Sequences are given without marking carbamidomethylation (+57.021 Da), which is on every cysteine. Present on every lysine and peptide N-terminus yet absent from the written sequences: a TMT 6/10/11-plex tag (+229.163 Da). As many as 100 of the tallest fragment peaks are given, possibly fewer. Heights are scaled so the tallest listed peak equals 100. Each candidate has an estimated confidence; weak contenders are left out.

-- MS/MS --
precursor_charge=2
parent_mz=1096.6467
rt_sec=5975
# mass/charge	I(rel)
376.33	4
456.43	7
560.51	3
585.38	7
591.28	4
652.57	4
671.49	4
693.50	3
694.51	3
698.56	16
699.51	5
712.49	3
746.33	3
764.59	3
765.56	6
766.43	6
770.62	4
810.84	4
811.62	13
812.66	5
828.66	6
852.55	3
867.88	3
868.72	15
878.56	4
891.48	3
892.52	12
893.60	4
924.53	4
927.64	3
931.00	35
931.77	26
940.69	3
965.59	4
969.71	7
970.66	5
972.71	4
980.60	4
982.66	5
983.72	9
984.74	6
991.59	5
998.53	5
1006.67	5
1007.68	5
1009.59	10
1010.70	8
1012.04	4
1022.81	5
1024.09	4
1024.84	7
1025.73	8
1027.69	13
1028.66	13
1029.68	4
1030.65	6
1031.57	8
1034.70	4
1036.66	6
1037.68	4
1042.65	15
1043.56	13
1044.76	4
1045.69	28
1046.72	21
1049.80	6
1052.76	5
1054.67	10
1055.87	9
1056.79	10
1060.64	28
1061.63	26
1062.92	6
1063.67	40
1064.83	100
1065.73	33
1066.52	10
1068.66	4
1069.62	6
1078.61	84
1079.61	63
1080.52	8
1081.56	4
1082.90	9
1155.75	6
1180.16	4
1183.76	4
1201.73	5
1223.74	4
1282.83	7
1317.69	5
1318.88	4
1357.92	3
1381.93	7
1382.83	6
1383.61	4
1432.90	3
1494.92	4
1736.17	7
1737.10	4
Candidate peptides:
  ILELLGTMTVGQM[+15.9949]LAK - 90%
Mods: oxidation on M13
Calculated monoisotopic mass: 2191.2726 Da
Precursor mass error: +2.9 ppm
Matched intensity: 15%
Bond coverage: 11 of 15
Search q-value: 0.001
From protein: Tyrosine--tRNA ligase (tyrS, Q31K19)
Position in protein: 143-158
Neutral mass: 2191.279 Da
Stretches of unproven order: I1-L2, M8-T9, Q12-M13, L14-A15
Matched peaks: y1 (376.33); b2 (456.43); y3 (560.51); b3 (585.38); b4 (698.56); b4+i (699.51); b5 (811.62); b5+i (812.66); b6 (868.72); y6 (892.52); y6+i (893.60); b7 (969.71); b7+i (970.66); y7 (991.59); b8-H2O (1082.90); b9-H2O (1183.76); b9 (1201.73); y9 (1223.74); b10-H2O (1282.83); b11 (1357.92); y11 (1381.93); y11+i (1382.83); y12 (1494.92)

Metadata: The sample was obtained from Synechococcus elongatus PCC 7942 = FACHB-805. The sample: strain: PCC 7942; time: dusk; extract: soluble supernatant fraction. Proteins were proteolysed with trypsin. Setup: Orbitrap Fusion Lumos, CID. Low-resolution MS/MS; allow 0.5 m/z on fragment masses.